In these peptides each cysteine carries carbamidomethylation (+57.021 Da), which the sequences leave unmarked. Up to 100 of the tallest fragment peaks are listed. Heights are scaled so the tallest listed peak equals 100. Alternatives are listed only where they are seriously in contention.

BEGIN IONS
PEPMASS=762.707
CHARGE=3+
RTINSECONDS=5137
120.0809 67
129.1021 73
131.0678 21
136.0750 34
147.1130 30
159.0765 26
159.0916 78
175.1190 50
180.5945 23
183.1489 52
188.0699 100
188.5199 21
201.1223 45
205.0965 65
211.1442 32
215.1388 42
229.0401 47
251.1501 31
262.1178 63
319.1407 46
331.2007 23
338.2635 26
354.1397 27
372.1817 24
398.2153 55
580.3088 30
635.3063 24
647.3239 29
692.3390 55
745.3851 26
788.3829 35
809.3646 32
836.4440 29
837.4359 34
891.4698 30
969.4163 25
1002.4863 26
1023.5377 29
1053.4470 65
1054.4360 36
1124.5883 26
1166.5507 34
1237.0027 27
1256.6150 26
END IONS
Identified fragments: 205.0965 (y1), 262.1178 (y2), 319.1407 (y3), 692.3390 (y6), 891.4698 (y8), 354.1397 (b3), 580.3088 (b5), 1053.4470 (b9), 136.0750 (Y immonium), 159.0916 (W immonium)
Leading candidate: ESHLLNDEDLTQAKPIYGGW, 99%
Modified residues: none
Chemical formula: C102H152N26O34
Calculated mass: 2285.0964 Da
Intensity explained: 29%
Cleavages seen: 8 of 19
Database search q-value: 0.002
From protein: Myosin phosphatase Rho-interacting protein (MPRIP, Q6WCQ1)
Measured neutral mass: 2285.099 Da
Specificity: one end was not made by the enzyme
Order not fixed by the main ion series: E1-H3, N6-D9, L10-Q12, A13-K14, P15-Y17

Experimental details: The sample was obtained from Homo sapiens. The sample: material: frontal cortex; clinical group: Alzheimer's disease. Digestion enzyme: trypsin. Spectra were recorded on Orbitrap Eclipse using HCD fragmentation.